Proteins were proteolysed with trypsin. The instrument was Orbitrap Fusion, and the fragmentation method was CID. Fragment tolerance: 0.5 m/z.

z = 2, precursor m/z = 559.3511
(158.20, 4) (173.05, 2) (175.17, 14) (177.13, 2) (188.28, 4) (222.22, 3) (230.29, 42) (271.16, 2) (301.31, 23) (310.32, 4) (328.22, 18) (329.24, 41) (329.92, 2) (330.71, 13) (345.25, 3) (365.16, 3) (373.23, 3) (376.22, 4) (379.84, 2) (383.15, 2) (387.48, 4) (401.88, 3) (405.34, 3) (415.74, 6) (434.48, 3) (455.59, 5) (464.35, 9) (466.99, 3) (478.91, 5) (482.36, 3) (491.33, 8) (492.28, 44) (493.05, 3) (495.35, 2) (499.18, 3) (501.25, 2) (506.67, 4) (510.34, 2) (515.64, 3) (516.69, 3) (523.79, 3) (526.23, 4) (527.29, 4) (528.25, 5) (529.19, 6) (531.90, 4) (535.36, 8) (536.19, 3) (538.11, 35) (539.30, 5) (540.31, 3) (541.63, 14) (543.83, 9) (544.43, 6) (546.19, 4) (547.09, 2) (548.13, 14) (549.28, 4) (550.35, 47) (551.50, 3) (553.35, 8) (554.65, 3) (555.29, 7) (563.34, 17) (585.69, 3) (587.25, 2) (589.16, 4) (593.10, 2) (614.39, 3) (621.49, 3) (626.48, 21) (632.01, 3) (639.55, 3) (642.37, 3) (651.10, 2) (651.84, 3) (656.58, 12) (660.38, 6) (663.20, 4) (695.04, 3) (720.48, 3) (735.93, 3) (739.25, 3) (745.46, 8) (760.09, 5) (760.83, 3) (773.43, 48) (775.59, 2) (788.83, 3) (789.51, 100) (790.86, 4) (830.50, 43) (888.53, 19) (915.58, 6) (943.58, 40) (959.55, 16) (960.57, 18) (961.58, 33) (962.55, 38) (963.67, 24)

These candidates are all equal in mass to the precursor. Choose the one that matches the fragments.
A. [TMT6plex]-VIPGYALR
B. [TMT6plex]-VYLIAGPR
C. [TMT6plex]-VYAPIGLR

C, that is, [TMT6plex]-VYAPIGLR. b and y ions matched to peaks: 6 for A, 6 for B and 12 for C.

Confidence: 0.99
Peak identities: y(1) 175.17; y(3) 345.25; y(5) 555.29; y(6) 626.48; y(7) 789.51; b(1) 329.24; b(2) 492.28; b(3) 563.34; b(4) 660.38; b(5) 773.43; b(6) 830.50; b(7) 943.58; y(2)-NH3 271.16; y(3)-NH3 328.22; b(4)-H2O 642.37; a(1) 301.31; a(2) 464.35; a(3) 535.36; precursor-H2O 2+ 550.35